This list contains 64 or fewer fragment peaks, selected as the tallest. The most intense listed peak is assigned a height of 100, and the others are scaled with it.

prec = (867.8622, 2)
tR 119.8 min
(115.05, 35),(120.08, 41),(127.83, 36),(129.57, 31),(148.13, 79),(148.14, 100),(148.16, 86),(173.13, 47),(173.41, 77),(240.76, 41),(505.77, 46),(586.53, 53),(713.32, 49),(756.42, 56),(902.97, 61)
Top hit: NSGETTETSDGM[Oxidation]NFTK
Estimated confidence: 0.60
Next best: anything else 0.40
Matched peaks:
(115.05, 35) = n/a,(120.08, 41) = immonium F,(127.83, 36) = n/a,(129.57, 31) = n/a,(148.13, 79) = n/a,(148.14, 100) = n/a,(148.16, 86) = n/a,(173.13, 47) = n/a,(173.41, 77) = n/a,(240.76, 41) = n/a,(505.77, 46) = n/a,(586.53, 53) = n/a,(713.32, 49) = y6,(756.42, 56) = n/a,(902.97, 61) = n/a

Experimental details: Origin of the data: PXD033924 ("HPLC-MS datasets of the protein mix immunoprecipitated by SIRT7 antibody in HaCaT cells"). Sampled organism(s): Homo sapiens. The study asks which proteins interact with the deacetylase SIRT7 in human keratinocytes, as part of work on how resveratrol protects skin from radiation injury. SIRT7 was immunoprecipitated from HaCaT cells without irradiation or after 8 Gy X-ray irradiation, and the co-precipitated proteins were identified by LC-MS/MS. Sample details: strain: HaCaT; material: keratinocyte cell lysate; medium: DMEM with 10% fetal bovine serum. Proteins were digested with trypsin. For these measurements the instrument was Orbitrap Fusion and fragmentation was done by HCD.